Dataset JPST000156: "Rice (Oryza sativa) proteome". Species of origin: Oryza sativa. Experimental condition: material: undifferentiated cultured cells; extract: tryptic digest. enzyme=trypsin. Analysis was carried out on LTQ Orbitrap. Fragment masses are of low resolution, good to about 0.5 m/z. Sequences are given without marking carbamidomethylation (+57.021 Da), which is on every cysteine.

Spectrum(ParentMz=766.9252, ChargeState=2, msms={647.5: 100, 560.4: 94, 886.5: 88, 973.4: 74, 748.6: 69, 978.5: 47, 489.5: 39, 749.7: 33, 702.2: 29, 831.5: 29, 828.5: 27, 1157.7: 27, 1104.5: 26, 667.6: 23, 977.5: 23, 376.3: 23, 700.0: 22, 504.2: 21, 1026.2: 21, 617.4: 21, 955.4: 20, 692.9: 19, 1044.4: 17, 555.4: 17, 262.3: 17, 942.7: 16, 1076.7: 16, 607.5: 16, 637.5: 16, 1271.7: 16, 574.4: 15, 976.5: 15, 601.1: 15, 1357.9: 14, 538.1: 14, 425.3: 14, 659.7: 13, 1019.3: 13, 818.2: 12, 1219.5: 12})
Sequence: ALEQLFALSALNSR
Confidence: 99%
Runners-up: none close
Mods: none
Formula: C68H113N19O21
Calculated monoisotopic mass: 1531.8358 Da
Explained intensity: 56%
Cleavages seen: 8 of 13
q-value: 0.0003
Observed mass: 1531.836 Da
Stretches of unproven order: A1-E3, Q4-L5, A7-L8, S13-R14
Peaks accounted for: 647.5 [y6], 560.4 [y5], 886.5 [b8], 973.4 [b9], 978.5 [y9], 489.5 [y4], 702.2 [b6], 831.5 [y8], 1157.7 [b11], 376.3 [y3], 1044.4 [b10], 555.4 [b5], 262.3 [y2], 1271.7 [b12], 425.3 [b4-NH3], 1219.5 [y11]